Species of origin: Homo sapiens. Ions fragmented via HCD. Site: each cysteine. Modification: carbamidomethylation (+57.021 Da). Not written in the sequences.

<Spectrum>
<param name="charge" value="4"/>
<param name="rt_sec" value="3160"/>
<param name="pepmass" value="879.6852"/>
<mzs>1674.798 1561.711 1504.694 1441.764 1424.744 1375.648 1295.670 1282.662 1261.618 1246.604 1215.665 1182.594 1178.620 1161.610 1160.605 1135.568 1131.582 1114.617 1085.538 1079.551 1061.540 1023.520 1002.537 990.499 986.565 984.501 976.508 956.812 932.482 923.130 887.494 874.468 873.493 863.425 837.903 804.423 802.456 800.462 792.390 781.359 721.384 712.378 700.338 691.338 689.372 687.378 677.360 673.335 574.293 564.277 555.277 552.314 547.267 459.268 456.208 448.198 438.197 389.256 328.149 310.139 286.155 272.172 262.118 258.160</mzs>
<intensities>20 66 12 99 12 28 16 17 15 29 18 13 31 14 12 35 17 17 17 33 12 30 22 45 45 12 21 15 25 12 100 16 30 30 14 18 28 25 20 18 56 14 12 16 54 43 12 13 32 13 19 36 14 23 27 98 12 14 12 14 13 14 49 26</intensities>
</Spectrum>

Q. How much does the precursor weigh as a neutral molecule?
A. 3514.712 Da, calculated as (m/z − 1.00728) × 4.

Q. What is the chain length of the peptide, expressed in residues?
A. The peptide has 30 residues.

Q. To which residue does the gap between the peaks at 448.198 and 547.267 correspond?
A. The match is valine (V): gap 99.069, residue mass 99.068.

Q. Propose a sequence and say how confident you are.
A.
1. NFWVTTFVNHPQVSALLGEEDEEALHYLTR (confident)

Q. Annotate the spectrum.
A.
internal WV-CO	258.160
b2+	262.118
internal WV	286.155
y3+	389.256
b3+	448.198
b4+	547.267
y4+	552.314
y5+	689.372
y13++	781.359
y6+	802.456
y14++	837.903
y7+	873.493
y24+++	923.130
y25+++	956.812
y26+++	990.499
y8+	1002.537
y27+++	1023.520
y28+++	1085.538
y9+	1131.582
b20++	1135.568
b10+	1246.604
y11+	1375.648
y12+	1504.694
y13+	1561.711
y14+	1674.798

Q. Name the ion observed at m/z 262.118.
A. m/z 262.118 is b2+: the first 2 residues (NF), charge 1+.